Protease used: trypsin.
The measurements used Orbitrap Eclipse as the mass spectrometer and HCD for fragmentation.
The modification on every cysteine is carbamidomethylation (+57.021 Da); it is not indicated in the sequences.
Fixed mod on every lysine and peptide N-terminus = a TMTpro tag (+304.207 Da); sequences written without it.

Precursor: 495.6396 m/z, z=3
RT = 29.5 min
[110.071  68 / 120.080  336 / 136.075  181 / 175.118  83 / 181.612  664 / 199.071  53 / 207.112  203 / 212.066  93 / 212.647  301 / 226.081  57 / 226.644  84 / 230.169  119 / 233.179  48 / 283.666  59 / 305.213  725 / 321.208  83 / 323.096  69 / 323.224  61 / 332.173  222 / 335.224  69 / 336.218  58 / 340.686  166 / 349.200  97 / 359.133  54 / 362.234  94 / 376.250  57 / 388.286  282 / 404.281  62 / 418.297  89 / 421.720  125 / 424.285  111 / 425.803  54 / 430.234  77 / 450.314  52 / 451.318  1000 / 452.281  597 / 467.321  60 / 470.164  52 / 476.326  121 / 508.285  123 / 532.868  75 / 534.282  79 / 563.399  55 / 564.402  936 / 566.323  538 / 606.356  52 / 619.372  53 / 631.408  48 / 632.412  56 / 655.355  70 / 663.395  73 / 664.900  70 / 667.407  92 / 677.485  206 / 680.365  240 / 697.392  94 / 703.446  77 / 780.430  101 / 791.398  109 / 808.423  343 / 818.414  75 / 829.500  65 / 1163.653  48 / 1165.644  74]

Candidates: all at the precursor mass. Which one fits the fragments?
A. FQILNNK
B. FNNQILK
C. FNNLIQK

B fits best. Matched b and y ions per candidate: 2 for A, 7 for B and 4 for C.

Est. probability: 0.99
What each peak is: 451.318 is y1, 564.402 is y2, 677.485 is y3, 452.281 is b1, 566.323 is b2, 680.365 is b3, 808.423 is b4, 791.398 is b4-NH3, 424.285 is a1, 780.430 is a4, 120.080 is imm F, 305.213 is whole tag